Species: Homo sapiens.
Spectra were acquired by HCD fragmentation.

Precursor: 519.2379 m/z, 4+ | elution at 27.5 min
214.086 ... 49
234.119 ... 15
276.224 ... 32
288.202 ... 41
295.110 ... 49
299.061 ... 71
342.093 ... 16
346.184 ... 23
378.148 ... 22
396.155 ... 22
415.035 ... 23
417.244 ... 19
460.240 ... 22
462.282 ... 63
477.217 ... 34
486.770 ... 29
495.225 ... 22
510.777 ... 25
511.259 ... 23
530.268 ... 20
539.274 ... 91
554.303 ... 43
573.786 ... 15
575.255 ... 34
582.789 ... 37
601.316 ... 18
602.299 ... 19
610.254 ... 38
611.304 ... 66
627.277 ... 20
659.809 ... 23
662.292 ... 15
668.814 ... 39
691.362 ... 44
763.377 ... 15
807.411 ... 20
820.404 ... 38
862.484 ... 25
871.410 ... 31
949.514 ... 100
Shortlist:
1. FM[Oxidation]TVDQDGSGTVEHHELR (confidence 0.99)
Monoisotopic mass: 2072.9222 Da
Error: +0.2 ppm
Matched intensity: 54%
Protein match: Grancalcin (GCA, P28676)
Residues: 128-145
Measured neutral mass: 2072.922 Da
Ion assignments:
y2 288.202
b2 295.110
y5²⁺ 346.184
b3-H2O 378.148
b3 396.155
y3 417.244
y7²⁺ 460.240
b4-H2O 477.217
b4 495.225
y9-H2O²⁺ 530.268
y9²⁺ 539.274
y4 554.303
y10-H2O²⁺ 573.786
y10²⁺ 582.789
y11-H2O²⁺ 602.299
b5 610.254
y11²⁺ 611.304
y12-H2O²⁺ 659.809
y12²⁺ 668.814
y5 691.362
y6 820.404